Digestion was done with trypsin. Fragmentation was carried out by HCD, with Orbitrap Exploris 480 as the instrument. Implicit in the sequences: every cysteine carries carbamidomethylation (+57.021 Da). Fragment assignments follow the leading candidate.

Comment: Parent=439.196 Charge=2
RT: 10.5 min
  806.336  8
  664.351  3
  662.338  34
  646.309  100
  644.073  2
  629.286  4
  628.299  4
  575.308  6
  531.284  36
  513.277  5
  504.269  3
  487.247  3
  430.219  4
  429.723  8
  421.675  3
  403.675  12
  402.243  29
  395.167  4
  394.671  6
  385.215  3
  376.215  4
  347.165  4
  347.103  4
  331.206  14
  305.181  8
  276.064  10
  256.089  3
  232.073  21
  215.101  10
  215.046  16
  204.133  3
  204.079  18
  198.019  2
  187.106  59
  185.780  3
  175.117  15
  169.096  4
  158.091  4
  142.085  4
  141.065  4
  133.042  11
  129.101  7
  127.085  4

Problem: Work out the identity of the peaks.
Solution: [(133.042, "imm. C(cam)"), (158.091, "y1-NH3"), (175.117, "y1"), (204.079, "a2"), (232.073, "b2"), (276.064, "internal CD"), (331.206, "y3"), (347.103, "b3"), (385.215, "y4-NH3"), (394.671, "y7-H2O++"), (402.243, "y4"), (403.675, "y7++"), (513.277, "y5-H2O"), (531.284, "y5"), (628.299, "y6-H2O"), (629.286, "y6-NH3"), (646.309, "y6"), (806.336, "y7")]

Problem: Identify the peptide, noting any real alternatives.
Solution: ACDEAGVR
Est. probability: 99%

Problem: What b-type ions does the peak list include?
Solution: b2 and b3.